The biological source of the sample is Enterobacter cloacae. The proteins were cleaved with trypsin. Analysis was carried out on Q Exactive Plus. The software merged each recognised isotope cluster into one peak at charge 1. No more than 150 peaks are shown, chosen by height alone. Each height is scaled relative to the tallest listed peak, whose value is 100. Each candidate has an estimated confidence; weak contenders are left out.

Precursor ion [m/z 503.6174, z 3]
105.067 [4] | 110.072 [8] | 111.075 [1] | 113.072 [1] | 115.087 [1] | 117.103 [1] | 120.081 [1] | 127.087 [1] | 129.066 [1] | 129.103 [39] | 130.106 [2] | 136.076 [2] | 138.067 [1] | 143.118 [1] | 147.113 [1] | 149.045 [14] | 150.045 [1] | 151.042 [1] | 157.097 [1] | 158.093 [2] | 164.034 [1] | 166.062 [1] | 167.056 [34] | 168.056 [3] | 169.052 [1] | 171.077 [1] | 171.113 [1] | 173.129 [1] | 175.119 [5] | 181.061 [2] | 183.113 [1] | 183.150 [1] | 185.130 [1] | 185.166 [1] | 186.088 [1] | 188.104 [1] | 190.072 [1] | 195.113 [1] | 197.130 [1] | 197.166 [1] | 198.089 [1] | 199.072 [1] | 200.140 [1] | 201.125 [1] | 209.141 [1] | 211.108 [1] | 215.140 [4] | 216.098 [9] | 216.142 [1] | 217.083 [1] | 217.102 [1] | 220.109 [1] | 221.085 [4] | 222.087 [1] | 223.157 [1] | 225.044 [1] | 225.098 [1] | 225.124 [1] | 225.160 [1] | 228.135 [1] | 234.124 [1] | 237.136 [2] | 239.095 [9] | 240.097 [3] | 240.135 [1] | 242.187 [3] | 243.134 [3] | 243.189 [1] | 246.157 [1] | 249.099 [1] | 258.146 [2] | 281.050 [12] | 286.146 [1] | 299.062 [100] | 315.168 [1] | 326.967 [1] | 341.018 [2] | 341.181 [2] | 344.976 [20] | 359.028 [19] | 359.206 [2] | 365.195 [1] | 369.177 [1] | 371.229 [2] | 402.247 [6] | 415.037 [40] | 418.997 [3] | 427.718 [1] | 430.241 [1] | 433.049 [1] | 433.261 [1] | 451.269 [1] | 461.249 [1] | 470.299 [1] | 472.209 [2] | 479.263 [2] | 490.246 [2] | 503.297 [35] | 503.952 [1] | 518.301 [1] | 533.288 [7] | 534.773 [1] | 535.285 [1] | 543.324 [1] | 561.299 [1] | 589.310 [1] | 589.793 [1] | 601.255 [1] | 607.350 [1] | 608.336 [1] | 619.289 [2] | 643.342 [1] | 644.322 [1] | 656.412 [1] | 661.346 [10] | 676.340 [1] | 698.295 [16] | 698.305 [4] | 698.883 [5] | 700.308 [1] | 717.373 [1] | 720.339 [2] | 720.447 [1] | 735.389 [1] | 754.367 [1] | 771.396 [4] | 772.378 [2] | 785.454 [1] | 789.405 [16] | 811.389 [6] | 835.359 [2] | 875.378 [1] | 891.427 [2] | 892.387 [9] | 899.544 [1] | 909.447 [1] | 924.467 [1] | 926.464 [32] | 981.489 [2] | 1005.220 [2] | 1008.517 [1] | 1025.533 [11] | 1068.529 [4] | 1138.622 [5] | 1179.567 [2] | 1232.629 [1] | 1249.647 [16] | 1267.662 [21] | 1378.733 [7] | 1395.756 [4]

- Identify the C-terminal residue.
  R (arginine).

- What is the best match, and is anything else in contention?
  1. LKEIVHQQMGGLR (99%)

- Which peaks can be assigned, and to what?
  * 175.119 = y1
* 402.247 = y4
* 533.288 = y5
* 661.346 = y6
* 789.405 = y7
* 926.464 = y8
* 1025.533 = y9
* 1138.622 = y10
* 1267.662 = y11
* 1395.756 = y12
* 242.187 = b2
* 371.229 = b3
* 720.447 = b6
* 158.093 = y1-NH3
* 644.322 = y6-NH3
* 772.378 = y7-NH3
* 561.299 = y10-NH3++
* 1249.647 = y11-H2O
* 1378.733 = y12-NH3
* 225.160 = b2-NH3
* 228.135 = int. GGL
* 365.195 = int. VHQ
* 470.299 = int. KEIV
* 479.263 = int. EIVH
* 110.072 = imm. H
* 111.075 = imm. H isotope
* 243.189 = b2 isotope

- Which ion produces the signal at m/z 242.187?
  That's b2 at m/z 242.187, in other words the first 2 residues (LK), charge 1+.

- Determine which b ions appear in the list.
  b2, b3 and b6.

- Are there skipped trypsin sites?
  1; cleavage was missed after K2.

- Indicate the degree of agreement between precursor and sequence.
  The mass error is +0.7 ppm, as the calculated m/z is 503.6170.